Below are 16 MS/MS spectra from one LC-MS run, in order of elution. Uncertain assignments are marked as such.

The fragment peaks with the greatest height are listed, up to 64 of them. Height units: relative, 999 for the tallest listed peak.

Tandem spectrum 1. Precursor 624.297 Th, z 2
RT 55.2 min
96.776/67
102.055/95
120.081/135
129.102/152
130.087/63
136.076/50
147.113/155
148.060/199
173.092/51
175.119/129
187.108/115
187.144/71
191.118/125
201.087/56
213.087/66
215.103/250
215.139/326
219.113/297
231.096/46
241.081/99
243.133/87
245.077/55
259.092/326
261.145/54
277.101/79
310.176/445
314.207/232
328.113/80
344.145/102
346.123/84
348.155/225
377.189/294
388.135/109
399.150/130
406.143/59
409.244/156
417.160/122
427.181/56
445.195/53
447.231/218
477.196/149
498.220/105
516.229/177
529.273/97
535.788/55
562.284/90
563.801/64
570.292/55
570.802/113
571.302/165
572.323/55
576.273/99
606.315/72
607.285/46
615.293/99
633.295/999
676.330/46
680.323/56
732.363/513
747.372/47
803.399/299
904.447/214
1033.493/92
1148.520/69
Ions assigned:
* 175.119 = y1
* 447.231 = y5
* 576.273 = y6
* 633.295 = y7
* 732.363 = y8
* 803.399 = y9
* 904.447 = y10
* 1033.493 = y11
* 1148.520 = y12
* 215.103 = b2
* 344.145 = b3
* 445.195 = b4
* 516.229 = b5
* 615.293 = b6
* 427.181 = b4-18
* 498.220 = b5-18
* 187.108 = a2
* 328.113 = int DET-18
* 346.123 = int DET
* 417.160 = int DETA
* 102.055 = immonium E
Proposed sequence: VDETAVGEGGSAR
Confidence in the match: 99%
Other contenders: none
Modified residues: none
Matched intensity: 43%
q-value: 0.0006
Stretches of unproven order: G9-A12

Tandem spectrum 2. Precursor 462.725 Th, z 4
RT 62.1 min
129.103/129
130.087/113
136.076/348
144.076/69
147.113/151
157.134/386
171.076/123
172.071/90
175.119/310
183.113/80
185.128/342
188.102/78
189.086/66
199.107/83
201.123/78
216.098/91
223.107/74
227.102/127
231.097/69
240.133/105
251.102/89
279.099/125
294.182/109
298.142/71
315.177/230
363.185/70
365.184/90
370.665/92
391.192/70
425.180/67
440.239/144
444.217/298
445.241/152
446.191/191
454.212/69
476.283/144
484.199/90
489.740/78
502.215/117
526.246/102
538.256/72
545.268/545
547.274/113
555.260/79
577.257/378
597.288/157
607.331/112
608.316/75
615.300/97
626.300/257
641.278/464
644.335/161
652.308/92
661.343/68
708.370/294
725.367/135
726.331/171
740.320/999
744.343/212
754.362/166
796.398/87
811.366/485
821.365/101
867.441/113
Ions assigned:
* 175.119 = y1
* 440.239 = y3
* 555.260 = y4
* 626.300 = y5
* 725.367 = y6
* 363.185 = y6^2
* 796.398 = y7
* 867.441 = y8
* 547.274 = y10^2
* 365.184 = y10^3
* 185.128 = b2
* 538.256 = b5
* 526.246 = b10^2
* 489.740 = y9-18^2
* 157.134 = a2
* 298.142 = int PEA
* 425.180 = int AHTD
Proposed sequence: LAHTDN(+0.98)TPEAAVADHQR with an M+1 precursor
Confidence in the match: 65%
Other contenders: LAHTDNTPEAAVADHQR with an M+2 precursor, probability 25%

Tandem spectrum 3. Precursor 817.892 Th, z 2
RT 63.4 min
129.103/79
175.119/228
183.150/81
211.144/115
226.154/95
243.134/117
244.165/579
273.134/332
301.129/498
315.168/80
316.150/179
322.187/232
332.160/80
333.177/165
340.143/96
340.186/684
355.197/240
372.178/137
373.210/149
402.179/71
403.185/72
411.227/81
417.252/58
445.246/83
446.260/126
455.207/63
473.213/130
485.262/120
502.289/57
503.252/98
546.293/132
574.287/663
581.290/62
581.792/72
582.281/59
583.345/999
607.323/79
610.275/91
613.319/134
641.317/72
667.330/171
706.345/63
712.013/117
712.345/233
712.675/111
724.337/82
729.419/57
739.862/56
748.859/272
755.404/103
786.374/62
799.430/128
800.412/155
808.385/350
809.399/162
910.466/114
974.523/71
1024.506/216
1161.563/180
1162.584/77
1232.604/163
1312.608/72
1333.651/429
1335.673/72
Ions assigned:
* 175.119 = y1
* 322.187 = y2
* 910.466 = y8
* 1024.506 = y9
* 1161.563 = y10
* 581.290 = y10^2
* 1232.604 = y11
* 1333.651 = y12
* 667.330 = y12^2
* 748.859 = y13^2
* 301.129 = b2
* 402.179 = b3
* 473.213 = b4
* 610.275 = b5
* 1312.608 = b12
* 739.862 = y13-18^2
* 455.207 = b4-18
* 273.134 = a2
* 582.281 = a5
* 808.385 = precursor-18^2
* 581.792 = y10^2+i
* 1162.584 = y10+i
Proposed sequence: HYTAHNTSATVEFR with an M+1 precursor
Confidence in the match: 99%
Other contenders: none
Modified residues: none
Matched intensity: 36%
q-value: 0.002
Stretches of unproven order: T7-E12

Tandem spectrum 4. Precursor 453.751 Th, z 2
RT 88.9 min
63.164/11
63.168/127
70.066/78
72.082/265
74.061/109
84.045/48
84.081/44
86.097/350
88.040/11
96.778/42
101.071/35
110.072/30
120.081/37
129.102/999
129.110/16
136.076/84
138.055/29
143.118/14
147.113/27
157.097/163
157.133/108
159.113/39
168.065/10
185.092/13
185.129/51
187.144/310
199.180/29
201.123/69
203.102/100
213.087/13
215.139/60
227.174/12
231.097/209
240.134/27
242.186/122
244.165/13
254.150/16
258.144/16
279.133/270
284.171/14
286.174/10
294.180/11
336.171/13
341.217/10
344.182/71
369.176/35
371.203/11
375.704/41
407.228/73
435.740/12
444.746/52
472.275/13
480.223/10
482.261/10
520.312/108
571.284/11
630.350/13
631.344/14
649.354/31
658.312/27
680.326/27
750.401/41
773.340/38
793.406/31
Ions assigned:
* 279.133 = y2
* 407.228 = y3
* 520.312 = y4
* 649.354 = y5
* 750.401 = y6
* 375.704 = y6^2
* 157.097 = b2
* 258.144 = b3
* 631.344 = y5-18
* 240.134 = b3-18
* 369.176 = b4-18
* 482.261 = b5-18
* 129.102 = a2
* 444.746 = precursor-18^2
* 201.123 = int VT
* 203.102 = int TE-28
* 213.087 = int TE-18
* 231.097 = int TE
* 242.186 = int IK
* 344.182 = int TEI
* 472.275 = int TEIK
* 70.066 = immonium P
* 72.082 = immonium V
* 74.061 = immonium T
* 84.045 = immonium E-18
* 84.081 = immonium K-17
* 86.097 = immonium L/I
* 136.076 = immonium Y
Proposed sequence: GVTEIKPY
Confidence in the match: 99%
Other contenders: none
Modified residues: none
Matched intensity: 73%
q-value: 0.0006
Stretches of unproven order: G1-V2, P7-Y8

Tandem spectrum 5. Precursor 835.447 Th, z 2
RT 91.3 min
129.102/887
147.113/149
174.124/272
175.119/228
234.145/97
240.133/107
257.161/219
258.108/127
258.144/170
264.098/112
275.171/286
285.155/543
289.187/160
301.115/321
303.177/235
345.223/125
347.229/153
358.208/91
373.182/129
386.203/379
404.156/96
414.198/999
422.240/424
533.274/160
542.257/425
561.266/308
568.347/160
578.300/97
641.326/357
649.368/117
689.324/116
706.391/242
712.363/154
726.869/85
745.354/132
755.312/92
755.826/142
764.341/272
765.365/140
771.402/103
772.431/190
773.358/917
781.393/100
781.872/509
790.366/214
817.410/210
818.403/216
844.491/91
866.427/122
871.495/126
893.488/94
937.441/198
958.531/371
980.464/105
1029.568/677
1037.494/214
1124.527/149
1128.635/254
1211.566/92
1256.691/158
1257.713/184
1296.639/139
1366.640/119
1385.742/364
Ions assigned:
* 147.113 = y1
* 289.187 = y3
* 772.431 = y7
* 871.495 = y8
* 958.531 = y9
* 1029.568 = y10
* 1128.635 = y11
* 1256.691 = y12
* 1385.742 = y13
* 285.155 = b2
* 414.198 = b3
* 542.257 = b4
* 641.326 = b5
* 712.363 = b6
* 129.102 = a1
* 257.161 = a2
* 386.203 = a3
* 240.133 = int VAS-18
* 258.108 = int QE
* 258.144 = int VAS
* 1257.713 = y12+i
Proposed sequence: (+57.02)-VQEQVASVQQQVAAK
Confidence in the match: 75%
Other contenders: none

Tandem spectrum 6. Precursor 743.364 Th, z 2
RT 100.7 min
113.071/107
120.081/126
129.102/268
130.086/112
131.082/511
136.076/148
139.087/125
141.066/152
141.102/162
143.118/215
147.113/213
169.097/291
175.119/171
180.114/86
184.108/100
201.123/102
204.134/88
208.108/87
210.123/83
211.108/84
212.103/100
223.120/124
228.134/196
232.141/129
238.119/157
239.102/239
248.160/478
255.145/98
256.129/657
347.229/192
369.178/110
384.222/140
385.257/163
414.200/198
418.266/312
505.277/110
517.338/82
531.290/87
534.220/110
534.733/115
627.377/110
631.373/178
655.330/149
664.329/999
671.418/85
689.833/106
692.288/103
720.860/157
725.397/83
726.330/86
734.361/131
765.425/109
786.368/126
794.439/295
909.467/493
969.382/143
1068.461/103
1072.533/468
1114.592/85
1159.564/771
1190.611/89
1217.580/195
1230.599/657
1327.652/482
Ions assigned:
* 147.113 = y1
* 248.160 = y2
* 347.229 = y3
* 418.266 = y4
* 517.338 = y5
* 631.373 = y6
* 794.439 = y7
* 1230.599 = y10
* 256.129 = b3
* 692.288 = b6
* 1068.461 = b9
* 129.102 = y1-18
* 130.086 = y1-17
* 238.119 = b3-18
* 228.134 = a3
* 734.361 = precursor-18^2
* 384.222 = int NVAV
* 136.076 = immonium Y
Proposed sequence: SPASYE(+57.02)YNVAVTK
Confidence in the match: 70%
Other contenders: none

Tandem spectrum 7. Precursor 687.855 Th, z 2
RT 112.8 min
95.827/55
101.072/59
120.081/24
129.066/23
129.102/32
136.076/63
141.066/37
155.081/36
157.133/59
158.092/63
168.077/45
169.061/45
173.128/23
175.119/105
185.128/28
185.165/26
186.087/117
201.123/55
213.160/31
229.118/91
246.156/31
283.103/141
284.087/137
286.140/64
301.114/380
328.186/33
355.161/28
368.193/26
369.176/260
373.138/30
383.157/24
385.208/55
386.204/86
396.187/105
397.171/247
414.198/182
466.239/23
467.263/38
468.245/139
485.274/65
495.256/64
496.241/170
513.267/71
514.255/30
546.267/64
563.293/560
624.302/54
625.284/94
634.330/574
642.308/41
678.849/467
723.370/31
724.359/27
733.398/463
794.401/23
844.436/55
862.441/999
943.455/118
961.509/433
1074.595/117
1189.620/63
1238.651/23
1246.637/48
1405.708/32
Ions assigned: none
Proposed sequence: unassigned

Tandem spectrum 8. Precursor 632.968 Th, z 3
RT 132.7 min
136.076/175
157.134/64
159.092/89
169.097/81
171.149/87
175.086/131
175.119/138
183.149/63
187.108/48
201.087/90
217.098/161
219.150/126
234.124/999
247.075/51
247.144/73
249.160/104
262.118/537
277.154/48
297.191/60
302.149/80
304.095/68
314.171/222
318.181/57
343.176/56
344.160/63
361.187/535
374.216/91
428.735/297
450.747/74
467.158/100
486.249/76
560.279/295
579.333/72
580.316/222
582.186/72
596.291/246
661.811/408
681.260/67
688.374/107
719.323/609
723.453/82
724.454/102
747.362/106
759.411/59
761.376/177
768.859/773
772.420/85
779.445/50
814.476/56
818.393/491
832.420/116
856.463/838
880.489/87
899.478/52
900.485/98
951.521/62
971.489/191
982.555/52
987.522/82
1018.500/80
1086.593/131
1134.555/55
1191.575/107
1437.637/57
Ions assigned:
* 175.119 = y1
* 560.279 = y5
* 688.374 = y6
* 759.411 = y7
* 856.463 = y8
* 428.735 = y8^2
* 971.489 = y9
* 486.249 = y9^2
* 1134.555 = y10
* 1191.575 = y11
* 596.291 = y11^2
* 661.811 = y12^2
* 1437.637 = y13
* 719.323 = y13^2
* 768.859 = y14^2
* 818.393 = y15^2
* 262.118 = b2
* 361.187 = b3
* 343.176 = b3-18
* 344.160 = b3-17
* 234.124 = a2
* 169.097 = int PA
* 201.087 = int GE(+14.02)
* 219.150 = int FV-28
* 247.075 = int DM
* 247.144 = int FV
* 297.191 = int PAK
* 304.095 = int DMG
* 314.171 = int VVD
* 467.158 = int DMGY
* 136.076 = immonium Y
Proposed sequence: NFVVDMGYDPAKGE(+14.02)GQR
Confidence in the match: 60%
Other contenders: none

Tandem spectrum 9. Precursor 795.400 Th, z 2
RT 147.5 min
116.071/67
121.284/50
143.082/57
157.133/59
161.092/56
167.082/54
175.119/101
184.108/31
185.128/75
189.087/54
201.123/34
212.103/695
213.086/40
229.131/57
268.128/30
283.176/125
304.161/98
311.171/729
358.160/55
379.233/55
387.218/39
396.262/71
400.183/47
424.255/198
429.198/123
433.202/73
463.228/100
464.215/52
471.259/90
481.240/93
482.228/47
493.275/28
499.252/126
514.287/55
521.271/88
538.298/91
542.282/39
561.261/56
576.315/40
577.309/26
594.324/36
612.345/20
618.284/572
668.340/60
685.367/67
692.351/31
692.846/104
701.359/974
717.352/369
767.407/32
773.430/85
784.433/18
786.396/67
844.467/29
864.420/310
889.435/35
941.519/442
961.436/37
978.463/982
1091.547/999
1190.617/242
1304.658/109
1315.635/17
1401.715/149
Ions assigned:
* 175.119 = y1
* 304.161 = y2
* 561.261 = y4
* 618.284 = y5
* 717.352 = y6
* 864.420 = y7
* 978.463 = y8
* 1091.547 = y9
* 1190.617 = y10
* 1304.658 = y11
* 1401.715 = y12
* 701.359 = y12^2
* 189.087 = b2
* 400.183 = b4
* 499.252 = b5
* 961.436 = y8-17
* 692.351 = y12-18^2
* 692.846 = y12-17^2
* 268.128 = b3-18
* 481.240 = b5-18
* 482.228 = b5-17
* 594.324 = b6-18
* 161.092 = a2
* 471.259 = a5
* 786.396 = precursor-18^2
* 184.108 = int PN-28
* 212.103 = int PN
* 311.171 = int PNV
* 424.255 = int PNVI
* 538.298 = int PNVIN
* 685.367 = int PNVINF
Proposed sequence: STPNVINFVGAE(+57.02)ER
Confidence in the match: 55%
Other contenders: none

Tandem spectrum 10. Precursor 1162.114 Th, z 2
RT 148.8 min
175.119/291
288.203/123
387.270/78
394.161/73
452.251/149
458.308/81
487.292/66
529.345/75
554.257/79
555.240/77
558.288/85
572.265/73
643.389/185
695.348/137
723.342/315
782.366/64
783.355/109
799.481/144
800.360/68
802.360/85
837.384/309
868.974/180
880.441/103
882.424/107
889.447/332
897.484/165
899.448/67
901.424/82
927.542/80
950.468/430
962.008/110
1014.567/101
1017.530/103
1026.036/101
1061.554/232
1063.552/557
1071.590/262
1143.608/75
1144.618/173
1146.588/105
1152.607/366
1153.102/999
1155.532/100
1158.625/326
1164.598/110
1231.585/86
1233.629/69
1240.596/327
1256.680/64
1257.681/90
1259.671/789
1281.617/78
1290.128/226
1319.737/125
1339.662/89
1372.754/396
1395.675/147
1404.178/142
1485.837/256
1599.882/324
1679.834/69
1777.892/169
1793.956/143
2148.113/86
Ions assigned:
* 175.119 = y1
* 288.203 = y2
* 387.270 = y3
* 458.308 = y4
* 529.345 = y5
* 643.389 = y6
* 799.481 = y8
* 927.542 = y9
* 1014.567 = y10
* 1071.590 = y11
* 1158.625 = y12
* 1259.671 = y13
* 1372.754 = y14
* 1485.837 = y15
* 1599.882 = y16
* 868.974 = y17^2
* 1793.956 = y18
* 897.484 = y18^2
* 962.008 = y19^2
* 1026.036 = y20^2
* 1061.554 = y21^2
* 723.342 = b7
* 837.384 = b8
* 950.468 = b9
* 1063.552 = b10
* 1164.598 = b11
* 1395.675 = b14
* 1679.834 = b17
* 2148.113 = b22
* 1017.530 = y20-17^2
* 1146.588 = b11-18
* 1233.629 = b12-18
* 782.366 = b16-17^2
* 695.348 = a7
* 1152.607 = precursor-18^2
* 1153.102 = precursor-17^2
Proposed sequence: SLAQEGHNLITSGSQGVNAAVIR with an M+1 precursor
Confidence in the match: 99%
Other contenders: none
Modified residues: none
Matched intensity: 72%
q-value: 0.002
Stretches of unproven order: S1-L2, G16-V17

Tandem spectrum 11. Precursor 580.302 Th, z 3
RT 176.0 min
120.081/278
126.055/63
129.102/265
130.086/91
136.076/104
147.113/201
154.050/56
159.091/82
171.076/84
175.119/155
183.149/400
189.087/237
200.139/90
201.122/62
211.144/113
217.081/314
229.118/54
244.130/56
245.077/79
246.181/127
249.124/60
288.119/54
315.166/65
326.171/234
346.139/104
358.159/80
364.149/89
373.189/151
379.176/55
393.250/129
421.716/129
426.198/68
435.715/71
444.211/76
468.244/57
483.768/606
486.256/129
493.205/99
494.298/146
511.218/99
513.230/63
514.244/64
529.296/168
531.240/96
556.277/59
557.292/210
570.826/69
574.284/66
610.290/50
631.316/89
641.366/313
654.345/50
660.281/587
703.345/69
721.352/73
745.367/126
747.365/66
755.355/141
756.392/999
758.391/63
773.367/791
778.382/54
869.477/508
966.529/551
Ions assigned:
* 147.113 = y1
* 246.181 = y2
* 393.250 = y3
* 494.298 = y4
* 641.366 = y5
* 756.392 = y6
* 869.477 = y7
* 966.529 = y8
* 483.768 = y8^2
* 217.081 = b2
* 531.240 = b5
* 660.281 = b6
* 773.367 = b7
* 435.715 = b8^2
* 747.365 = b13^2
* 129.102 = y1-18
* 130.086 = y1-17
* 513.230 = b5-18
* 755.355 = b7-18
* 189.087 = a2
* 745.367 = a7
* 183.149 = int LP-28
* 201.122 = int LD-28
* 211.144 = int LP
* 229.118 = int LD
* 249.124 = int FT
* 315.166 = int EGK
* 326.171 = int PLD
* 346.139 = int DFT-18
* 364.149 = int DFT
* 444.211 = int EGKD(+14.02)
* 511.218 = int DFTF
* 574.284 = int PLDFT
* 721.352 = int PLDFTF
* 120.081 = immonium F
Proposed sequence: SEGKD(+14.02)ELPLDFTFVK
Confidence in the match: 60%
Other contenders: SEGK(+14.02)DELPLDFTFVK, probability 20%; SE(+14.02)GKDELPLDFTFVK, probability 10%

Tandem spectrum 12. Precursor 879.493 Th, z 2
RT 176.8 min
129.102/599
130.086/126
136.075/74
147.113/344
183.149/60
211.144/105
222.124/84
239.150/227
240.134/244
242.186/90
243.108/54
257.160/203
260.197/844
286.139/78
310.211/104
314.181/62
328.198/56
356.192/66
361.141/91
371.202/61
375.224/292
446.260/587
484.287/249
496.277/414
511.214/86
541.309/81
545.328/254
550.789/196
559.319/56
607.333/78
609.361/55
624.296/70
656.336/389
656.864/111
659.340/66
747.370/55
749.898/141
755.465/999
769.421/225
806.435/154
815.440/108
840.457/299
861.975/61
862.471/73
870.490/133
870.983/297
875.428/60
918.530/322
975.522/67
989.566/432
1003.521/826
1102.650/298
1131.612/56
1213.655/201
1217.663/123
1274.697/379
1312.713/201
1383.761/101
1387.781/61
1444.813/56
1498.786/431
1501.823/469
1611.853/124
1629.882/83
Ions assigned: none
Proposed sequence: unidentified

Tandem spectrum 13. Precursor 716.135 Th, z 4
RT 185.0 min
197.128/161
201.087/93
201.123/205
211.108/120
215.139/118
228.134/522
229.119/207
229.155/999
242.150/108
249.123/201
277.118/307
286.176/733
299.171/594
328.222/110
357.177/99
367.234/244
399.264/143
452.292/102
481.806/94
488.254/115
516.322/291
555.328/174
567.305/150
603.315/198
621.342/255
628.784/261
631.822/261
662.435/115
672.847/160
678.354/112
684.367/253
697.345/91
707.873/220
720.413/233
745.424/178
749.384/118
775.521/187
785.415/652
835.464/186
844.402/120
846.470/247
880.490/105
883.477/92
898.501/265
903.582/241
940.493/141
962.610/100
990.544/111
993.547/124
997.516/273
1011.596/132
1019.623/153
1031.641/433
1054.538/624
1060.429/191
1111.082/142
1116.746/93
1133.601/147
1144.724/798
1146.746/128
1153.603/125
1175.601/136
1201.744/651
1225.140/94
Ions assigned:
* 555.328 = y5
* 684.367 = y6
* 785.415 = y7
* 898.501 = y8
* 880.490 = y15^2
* 997.516 = y17^2
* 1054.538 = y18^2
* 1111.082 = y19^2
* 1175.601 = y20^2
* 1225.140 = y21^2
* 228.134 = b2
* 299.171 = b3
* 1153.603 = b20^2
* 211.108 = b2-17
* 328.222 = int LIT
* 357.177 = int ELN
Proposed sequence: LNAIVELNSM(+15.99)TINKYELITETGHLK with an M+1 precursor
Confidence in the match: 99%
Other contenders: none
Modified residues: oxidation on M10
Matched intensity: 29%
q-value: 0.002
Stretches of unproven order: L1-N2, S9-M10, T11-L17, T21-K25

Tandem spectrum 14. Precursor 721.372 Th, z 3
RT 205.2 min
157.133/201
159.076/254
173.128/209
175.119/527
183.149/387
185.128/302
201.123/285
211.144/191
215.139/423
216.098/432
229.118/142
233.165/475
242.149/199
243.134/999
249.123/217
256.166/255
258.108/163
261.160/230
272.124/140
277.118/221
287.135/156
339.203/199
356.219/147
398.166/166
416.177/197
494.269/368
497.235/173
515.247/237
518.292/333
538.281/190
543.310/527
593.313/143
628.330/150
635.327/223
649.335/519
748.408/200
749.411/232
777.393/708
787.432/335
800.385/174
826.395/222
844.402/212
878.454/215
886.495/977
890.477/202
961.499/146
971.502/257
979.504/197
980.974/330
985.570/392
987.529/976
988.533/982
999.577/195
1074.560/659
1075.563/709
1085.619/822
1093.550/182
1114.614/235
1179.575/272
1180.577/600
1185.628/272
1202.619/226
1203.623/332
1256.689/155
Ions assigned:
* 175.119 = y1
* 518.292 = y4
* 649.335 = y5
* 777.393 = y6
* 890.477 = y7
* 1074.560 = y9
* 1202.619 = y10
* 159.076 = b2
* 216.098 = b3
* 287.135 = b4
* 416.177 = b5
* 515.247 = b6
* 628.330 = b7
* 844.402 = b9
* 398.166 = b5-18
* 497.235 = b6-18
* 826.395 = b9-18
* 258.108 = int GAE
* 1075.563 = y9+i
* 1203.623 = y10+i
Proposed sequence: SAGAEVLDTLQAP(+15.99)IQMTLER with an M+3 precursor
Confidence in the match: 85%
Other contenders: none
Modified residues: oxidation on P13
Matched intensity: 31%
Stretches of unproven order: S1-A2, D8-T9, A12-P13, T17-E19

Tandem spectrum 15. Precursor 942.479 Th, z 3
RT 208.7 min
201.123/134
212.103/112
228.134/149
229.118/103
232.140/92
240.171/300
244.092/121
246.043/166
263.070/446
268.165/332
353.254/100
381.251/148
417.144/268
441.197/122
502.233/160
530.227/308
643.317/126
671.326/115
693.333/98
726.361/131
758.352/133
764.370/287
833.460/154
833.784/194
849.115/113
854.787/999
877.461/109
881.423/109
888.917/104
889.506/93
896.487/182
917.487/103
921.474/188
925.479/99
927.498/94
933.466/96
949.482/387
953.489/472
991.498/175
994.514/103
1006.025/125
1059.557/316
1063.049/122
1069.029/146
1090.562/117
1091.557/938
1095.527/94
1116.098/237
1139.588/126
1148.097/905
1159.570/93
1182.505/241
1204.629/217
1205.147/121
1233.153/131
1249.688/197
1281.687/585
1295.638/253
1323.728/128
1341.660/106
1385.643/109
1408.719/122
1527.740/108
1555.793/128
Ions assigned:
* 232.140 = y2
* 693.333 = y6
* 764.370 = y7
* 877.461 = y8
* 991.498 = y9
* 1090.562 = y10
* 1204.629 = y11
* 1341.660 = y12
* 671.326 = y12^2
* 1527.740 = y14
* 949.482 = y18^2
* 1006.025 = y19^2
* 925.479 = b9
* 927.498 = y9-64
* 917.487 = y18-64^2
* 1091.557 = y10+i
Proposed sequence: DMPGIIGQLGSLLGEHNVNIASM(+15.99)QVGR with an M+3 precursor
Confidence in the match: 50%
Other contenders: DMPGIIGQ(+0.98)LGSLLGEHNVNIASM(+15.99)QVGR with an M+2 precursor, probability 40%

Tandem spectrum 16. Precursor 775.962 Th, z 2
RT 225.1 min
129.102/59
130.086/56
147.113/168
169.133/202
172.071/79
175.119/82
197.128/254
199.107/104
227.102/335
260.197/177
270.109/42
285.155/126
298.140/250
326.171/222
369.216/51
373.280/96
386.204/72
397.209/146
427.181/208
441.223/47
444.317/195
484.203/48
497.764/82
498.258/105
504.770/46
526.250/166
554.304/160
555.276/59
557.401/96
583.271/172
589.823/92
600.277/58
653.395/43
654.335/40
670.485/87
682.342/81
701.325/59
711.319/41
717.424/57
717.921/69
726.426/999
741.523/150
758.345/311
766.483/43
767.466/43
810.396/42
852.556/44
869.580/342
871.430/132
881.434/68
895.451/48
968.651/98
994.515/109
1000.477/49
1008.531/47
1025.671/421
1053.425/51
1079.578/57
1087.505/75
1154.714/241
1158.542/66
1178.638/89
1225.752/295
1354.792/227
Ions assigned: none
Proposed sequence: unknown

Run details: For digestion, trypsin was used. Instrument used: Q Exactive. Fragmentation used: HCD.